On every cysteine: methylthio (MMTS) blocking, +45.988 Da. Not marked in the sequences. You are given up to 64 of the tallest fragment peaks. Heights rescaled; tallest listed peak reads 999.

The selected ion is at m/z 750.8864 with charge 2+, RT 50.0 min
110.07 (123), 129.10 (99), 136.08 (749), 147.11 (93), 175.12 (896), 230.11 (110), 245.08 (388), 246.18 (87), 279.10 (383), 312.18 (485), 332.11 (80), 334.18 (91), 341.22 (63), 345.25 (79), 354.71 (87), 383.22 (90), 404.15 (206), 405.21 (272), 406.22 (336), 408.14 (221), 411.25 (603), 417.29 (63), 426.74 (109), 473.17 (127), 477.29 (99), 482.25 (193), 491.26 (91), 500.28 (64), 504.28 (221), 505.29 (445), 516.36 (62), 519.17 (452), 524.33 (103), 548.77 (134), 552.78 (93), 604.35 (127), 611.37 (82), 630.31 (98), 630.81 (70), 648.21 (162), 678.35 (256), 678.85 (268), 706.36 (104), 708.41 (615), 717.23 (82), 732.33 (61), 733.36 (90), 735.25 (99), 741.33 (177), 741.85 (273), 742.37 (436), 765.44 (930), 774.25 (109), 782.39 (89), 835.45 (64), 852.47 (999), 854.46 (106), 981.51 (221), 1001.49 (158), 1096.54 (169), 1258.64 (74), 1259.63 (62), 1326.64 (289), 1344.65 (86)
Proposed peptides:
- REEESSGLLPIDR (confidence 0.90)
Theoretical neutral mass: 1499.7580 Da | Precursor mass error: +0.2 ppm | Share of listed intensity explained: 14% | Bond coverage: 3 of 12 | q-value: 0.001 | Order taken from the database: E2-L9, P10-D12
Ion assignments: y1+ = 175.12; y4+ = 500.28; precursor-NH3++ = 742.37; b9+ = 1001.49; b12+ = 1326.64; y12+ = 1344.65

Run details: The sample under study is from Rattus norvegicus. Digestion protease: trypsin. Instrument = Orbitrap Exploris 480; fragmentation = HCD.